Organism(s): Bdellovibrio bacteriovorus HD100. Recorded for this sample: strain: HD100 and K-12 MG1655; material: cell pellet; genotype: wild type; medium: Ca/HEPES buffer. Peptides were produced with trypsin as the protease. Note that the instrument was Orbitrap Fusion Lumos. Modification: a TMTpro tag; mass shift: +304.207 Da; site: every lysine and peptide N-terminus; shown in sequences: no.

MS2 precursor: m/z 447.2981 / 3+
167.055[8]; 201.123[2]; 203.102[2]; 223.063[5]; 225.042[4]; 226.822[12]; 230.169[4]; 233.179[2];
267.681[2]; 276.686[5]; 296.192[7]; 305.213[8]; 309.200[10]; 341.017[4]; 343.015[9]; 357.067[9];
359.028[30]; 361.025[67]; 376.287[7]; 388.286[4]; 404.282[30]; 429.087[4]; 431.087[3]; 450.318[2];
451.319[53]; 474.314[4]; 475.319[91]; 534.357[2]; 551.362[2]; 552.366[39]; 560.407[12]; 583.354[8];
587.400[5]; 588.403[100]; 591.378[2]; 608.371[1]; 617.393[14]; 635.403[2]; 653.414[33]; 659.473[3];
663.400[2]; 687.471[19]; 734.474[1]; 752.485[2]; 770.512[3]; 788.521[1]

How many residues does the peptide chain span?
The peptide is 7 residues long.

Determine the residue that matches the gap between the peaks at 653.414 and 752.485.
The observed gap, 99.071, agrees with the residue mass of valine (V), 99.068.

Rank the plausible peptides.
#1 VALVTTK - confident, 99%

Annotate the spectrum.
201.123 -> internal VT, 203.102 -> internal TT, 267.681 -> y2-H2O^2+, 276.686 -> y2^2+, 305.213 -> intact tag, 376.287 -> a1, 404.282 -> b1, 451.319 -> y1, 475.319 -> b2, 534.357 -> y2-H2O, 552.366 -> y2, 560.407 -> a3, 588.403 -> b3, 635.403 -> y3-H2O, 653.414 -> y3, 659.473 -> a4, 687.471 -> b4, 734.474 -> y4-H2O, 752.485 -> y4, 770.512 -> b5-H2O, 788.521 -> b5

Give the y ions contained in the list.
y1, y2, y3 and y4.

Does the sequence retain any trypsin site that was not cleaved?
No missed sites.

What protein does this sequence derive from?
Threonine--tRNA ligase (thrS, Q6MML0), residues 63 to 69.

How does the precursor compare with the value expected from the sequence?
We calculate m/z 447.2983, so the error is -0.5 ppm.